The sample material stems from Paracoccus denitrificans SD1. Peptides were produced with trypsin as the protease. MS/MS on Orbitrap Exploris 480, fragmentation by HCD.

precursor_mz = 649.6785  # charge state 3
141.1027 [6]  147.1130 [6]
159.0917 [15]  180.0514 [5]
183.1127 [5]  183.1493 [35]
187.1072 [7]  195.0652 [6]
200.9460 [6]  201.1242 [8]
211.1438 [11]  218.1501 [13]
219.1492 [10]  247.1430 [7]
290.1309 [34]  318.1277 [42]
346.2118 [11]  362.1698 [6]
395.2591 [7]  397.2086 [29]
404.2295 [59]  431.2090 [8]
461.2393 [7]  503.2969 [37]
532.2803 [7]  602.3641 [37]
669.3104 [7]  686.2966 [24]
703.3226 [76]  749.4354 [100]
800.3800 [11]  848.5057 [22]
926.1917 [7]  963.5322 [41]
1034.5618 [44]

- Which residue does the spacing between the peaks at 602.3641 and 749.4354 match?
  The residue mass of phenylalanine (F) is 147.0684, which matches the gap of 147.0713.

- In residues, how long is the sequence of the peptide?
  It has 17 residues.

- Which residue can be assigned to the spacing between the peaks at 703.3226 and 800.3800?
  A gap of 97.0574 fits proline (P), residue mass 97.0528.

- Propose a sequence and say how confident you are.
  - MWISNAPIADVFVVWAK 99%

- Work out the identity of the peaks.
  147.11: y1
159.09: immonium W
183.15: PI-CO internal
201.12: y2-NH3
211.14: PI internal
218.15: y2
219.15: VF-CO internal
247.14: VF internal
290.13: a2
318.13: b2
346.21: VFV internal
362.17: DVF internal
397.21: PIAD internal
404.23: y3
431.21: b3
461.24: DVFV internal
503.30: y4
602.36: y5
686.30: b6-NH3
703.32: b6
749.44: y6
800.38: b7
848.51: y7
963.53: y8
1034.56: y9

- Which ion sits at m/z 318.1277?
  The peak at m/z 318.1277 belongs to b2, i.e. the first 2 residues (MW), charge 1+.

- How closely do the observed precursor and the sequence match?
  Error in ppm: +0.6 (calculated m/z 649.6781).

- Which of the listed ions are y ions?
  y1, y2, y3, y4, y5, y6, y7, y8 and y9.

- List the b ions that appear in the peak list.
  b2, b3, b6 and b7.